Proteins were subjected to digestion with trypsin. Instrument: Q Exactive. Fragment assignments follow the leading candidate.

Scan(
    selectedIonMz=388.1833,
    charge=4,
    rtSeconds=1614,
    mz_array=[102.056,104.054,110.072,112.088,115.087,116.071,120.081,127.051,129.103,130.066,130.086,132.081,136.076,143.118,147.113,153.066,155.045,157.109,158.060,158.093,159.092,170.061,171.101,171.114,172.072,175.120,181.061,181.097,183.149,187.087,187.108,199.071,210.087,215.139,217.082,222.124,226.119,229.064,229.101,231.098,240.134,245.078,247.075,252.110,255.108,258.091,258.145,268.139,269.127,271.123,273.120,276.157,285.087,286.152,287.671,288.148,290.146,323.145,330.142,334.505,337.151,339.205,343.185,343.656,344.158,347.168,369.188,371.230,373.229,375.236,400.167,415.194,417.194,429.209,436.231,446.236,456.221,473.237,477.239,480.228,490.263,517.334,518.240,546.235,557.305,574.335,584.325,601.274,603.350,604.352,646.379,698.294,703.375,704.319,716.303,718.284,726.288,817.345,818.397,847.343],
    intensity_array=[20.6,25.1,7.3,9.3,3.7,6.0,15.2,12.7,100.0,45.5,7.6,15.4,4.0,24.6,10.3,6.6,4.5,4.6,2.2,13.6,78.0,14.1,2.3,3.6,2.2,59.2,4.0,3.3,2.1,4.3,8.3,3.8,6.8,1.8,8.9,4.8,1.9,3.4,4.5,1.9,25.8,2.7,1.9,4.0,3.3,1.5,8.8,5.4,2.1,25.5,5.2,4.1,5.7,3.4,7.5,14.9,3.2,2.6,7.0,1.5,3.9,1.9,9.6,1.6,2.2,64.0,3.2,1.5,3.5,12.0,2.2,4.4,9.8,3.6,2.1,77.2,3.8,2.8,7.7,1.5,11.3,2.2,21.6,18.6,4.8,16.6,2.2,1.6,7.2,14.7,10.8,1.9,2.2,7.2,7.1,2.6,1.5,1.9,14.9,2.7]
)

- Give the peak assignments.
  y1 +R (175.12), y2 +D (290.15), y3 +G (347.17), y4 +V (446.24), y5 +K (574.34), y5²⁺ (287.67), y6 +E (703.38), y7 +D (818.40), b2 +MR (288.15), b3 +E (417.19), b4 +E (546.24), b6 +WD (847.34), y1-H2O (157.11), y1-NH3 (158.09), y2-NH3 (273.12), y3-NH3 (330.14), y4-NH3 (429.21), y5-NH3 (557.31), y6-H2O²⁺ (343.19), b2-NH3 (271.12), b3-NH3 (400.17), a4 (518.24), internal-DE-CO (217.08), internal-EK-H2O (240.13), internal-DE (245.08), internal-EK (258.15), internal-RE-H2O (268.14), internal-RE (286.15), internal-REE (415.19), internal-REEW (601.27), E immonium (102.06), M immonium (104.05), R-NH3 immonium (112.09), W immonium (159.09)

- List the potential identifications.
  {"MREEWDEKVGDR": "confident, 99%"}